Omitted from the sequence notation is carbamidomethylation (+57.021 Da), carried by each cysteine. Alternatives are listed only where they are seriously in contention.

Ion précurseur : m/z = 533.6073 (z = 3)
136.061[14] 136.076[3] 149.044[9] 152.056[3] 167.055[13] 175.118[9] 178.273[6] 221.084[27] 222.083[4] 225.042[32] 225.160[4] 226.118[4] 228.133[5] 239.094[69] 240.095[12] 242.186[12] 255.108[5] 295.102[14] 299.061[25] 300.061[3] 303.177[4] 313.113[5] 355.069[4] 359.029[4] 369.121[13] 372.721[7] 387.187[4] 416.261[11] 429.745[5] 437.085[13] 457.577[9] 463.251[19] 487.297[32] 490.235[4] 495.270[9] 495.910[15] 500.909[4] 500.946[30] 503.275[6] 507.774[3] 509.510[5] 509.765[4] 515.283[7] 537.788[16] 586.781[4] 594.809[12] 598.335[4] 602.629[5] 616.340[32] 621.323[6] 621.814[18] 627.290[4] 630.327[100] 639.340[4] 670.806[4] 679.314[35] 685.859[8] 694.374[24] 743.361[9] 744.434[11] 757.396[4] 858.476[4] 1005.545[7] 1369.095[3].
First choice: LKANS(ph)FNKEALQR
How sure: very strong
Molecular formula: C66H112N21O23P; Precursor error: +1.4 ppm; Cleavages seen: 11 of 12; Neutral mass: 1597.800 Da; Residues whose order the peaks leave open: A3-N4
Fragment assignments: 175.12 is y1; 225.16 is b2-NH3; 242.19 is b2; 303.18 is y2; 372.72 is y6++; 416.26 is y3; 429.75 is y7++; 487.30 is y4; 495.91 is y12+++; 500.95 is p-H3PO4+++; 503.28 is y8++; 507.77 is b9-H3PO4++; 537.79 is y9-H3PO4++; 586.78 is y9++; 594.81 is y10-H3PO4++; 598.34 is y5-H2O; 616.34 is y5; 630.33 is y11-H3PO4++; 670.81 is y11-NH3++; 679.31 is y11++; 694.37 is y12-H3PO4++; 743.36 is y12++; 744.43 is y6; 757.40 is b7-H3PO4; 858.48 is y7; 1005.55 is y8

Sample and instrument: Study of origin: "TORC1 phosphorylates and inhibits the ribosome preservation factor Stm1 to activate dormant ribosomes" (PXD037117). Organisms in this study: Saccharomyces cerevisiae and Homo sapiens. Sample conditions: extract: phosphopeptides (Fe(III)-IMAC enrichment). Data acquired on Orbitrap Fusion Lumos.